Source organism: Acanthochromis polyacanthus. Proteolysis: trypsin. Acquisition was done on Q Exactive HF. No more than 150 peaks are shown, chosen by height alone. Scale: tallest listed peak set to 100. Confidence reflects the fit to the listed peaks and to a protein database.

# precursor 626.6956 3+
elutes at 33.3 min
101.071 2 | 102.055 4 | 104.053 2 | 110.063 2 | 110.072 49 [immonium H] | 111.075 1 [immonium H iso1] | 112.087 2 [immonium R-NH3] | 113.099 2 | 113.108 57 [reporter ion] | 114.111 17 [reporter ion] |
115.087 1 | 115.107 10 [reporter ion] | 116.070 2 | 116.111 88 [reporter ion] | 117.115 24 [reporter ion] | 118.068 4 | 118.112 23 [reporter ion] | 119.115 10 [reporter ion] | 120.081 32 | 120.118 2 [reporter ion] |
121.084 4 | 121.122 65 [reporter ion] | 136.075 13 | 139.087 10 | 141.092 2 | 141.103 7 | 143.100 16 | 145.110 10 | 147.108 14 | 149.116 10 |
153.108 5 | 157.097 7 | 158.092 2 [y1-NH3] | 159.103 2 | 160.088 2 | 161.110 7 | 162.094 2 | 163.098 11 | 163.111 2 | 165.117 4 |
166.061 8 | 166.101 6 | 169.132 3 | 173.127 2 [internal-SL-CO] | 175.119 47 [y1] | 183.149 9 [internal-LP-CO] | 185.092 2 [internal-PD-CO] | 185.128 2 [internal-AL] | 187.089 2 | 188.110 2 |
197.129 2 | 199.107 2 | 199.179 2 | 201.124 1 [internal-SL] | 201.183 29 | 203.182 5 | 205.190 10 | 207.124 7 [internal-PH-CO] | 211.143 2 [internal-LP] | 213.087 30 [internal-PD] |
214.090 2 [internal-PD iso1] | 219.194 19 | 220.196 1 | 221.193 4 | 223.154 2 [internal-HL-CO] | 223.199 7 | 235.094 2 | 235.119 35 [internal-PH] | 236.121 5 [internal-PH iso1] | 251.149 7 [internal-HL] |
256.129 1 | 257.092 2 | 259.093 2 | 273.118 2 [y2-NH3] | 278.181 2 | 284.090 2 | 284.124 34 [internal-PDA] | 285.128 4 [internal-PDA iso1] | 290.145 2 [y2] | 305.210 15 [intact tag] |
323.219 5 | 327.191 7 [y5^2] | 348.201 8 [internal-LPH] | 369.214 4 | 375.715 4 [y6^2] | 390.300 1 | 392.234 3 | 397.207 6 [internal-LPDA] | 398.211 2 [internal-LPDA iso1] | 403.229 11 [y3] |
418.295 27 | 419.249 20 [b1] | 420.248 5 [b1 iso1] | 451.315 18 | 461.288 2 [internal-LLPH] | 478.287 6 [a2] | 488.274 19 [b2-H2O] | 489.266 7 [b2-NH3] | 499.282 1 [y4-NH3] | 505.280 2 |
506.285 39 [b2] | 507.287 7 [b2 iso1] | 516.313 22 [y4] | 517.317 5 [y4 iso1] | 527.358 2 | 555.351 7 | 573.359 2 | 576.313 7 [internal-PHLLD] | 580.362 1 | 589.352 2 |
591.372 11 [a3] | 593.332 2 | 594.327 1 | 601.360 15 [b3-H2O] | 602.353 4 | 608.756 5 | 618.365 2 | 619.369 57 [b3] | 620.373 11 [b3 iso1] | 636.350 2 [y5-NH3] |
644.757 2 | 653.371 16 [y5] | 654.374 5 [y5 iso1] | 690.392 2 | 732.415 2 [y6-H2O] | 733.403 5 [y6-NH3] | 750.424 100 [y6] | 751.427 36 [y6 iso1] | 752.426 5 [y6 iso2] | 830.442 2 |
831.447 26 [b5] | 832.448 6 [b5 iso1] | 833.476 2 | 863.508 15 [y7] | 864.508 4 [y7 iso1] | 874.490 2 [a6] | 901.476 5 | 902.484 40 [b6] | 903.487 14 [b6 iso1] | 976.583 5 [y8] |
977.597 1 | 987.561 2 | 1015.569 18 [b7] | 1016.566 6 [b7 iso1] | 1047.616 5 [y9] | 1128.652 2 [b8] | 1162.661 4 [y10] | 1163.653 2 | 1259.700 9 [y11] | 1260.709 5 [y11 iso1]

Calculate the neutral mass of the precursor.
It is 1877.065 Da, since (m/z − 1.00728) × 3 gives that value.

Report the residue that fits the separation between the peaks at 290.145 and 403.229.
Peak-to-peak difference 113.084; matches leucine or isoleucine (L/I), residue mass 113.084.

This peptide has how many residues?
The peptide is 14 residues long.

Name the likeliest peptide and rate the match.
[+304.2054]-NSLPDALLPHLLDR - high

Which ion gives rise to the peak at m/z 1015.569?
m/z 1015.569 = b7; the first 7 residues (NSLPDAL), charge 1+.